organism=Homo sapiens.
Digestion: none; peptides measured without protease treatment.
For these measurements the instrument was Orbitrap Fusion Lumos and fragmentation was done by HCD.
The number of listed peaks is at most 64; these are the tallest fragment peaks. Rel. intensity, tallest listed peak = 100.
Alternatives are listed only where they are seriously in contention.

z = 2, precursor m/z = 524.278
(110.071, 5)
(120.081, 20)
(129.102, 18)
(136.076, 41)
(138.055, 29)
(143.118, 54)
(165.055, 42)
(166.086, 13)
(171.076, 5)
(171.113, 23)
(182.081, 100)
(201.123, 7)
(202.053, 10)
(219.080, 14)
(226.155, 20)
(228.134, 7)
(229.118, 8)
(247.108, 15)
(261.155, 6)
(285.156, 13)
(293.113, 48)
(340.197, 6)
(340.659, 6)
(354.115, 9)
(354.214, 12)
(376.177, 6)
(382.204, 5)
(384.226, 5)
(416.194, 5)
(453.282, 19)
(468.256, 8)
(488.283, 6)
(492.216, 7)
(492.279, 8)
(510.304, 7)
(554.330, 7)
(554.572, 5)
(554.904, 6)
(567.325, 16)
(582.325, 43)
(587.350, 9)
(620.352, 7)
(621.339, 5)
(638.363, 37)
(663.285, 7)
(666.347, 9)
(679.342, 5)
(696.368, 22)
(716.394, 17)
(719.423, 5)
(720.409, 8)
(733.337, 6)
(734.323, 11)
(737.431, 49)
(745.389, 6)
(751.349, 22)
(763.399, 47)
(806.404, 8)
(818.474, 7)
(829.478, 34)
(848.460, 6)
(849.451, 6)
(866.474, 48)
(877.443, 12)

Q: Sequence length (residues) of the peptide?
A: It contains 9 residues.

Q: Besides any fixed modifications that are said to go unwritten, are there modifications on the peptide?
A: No, nothing to report.

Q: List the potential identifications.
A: GLNPKQVEY
Assignment confidence: firm, 99%
Next best: -

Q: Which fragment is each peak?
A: {"imm. Y": 136.08, "a2": 143.12, "b2": 171.11, "y1": 182.08, "internal VE-CO": 201.12, "internal PK": 226.16, "internal LN": 228.13, "internal VE": 229.12, "b3": 285.16, "y2-H2O": 293.11, "internal NPK": 340.20, "internal PKQ": 354.21, "internal LNPK": 453.28, "internal NPKQ": 468.26, "b5": 510.30, "internal PKQVE": 582.33, "b6-H2O": 620.35, "b6-NH3": 621.34, "b6": 638.36, "y5": 666.35, "b7-H2O": 719.42, "b7-NH3": 720.41, "b7": 737.43, "y6-H2O": 745.39, "y6": 763.40, "b8-H2O": 848.46, "b8-NH3": 849.45, "b8": 866.47, "y7": 877.44}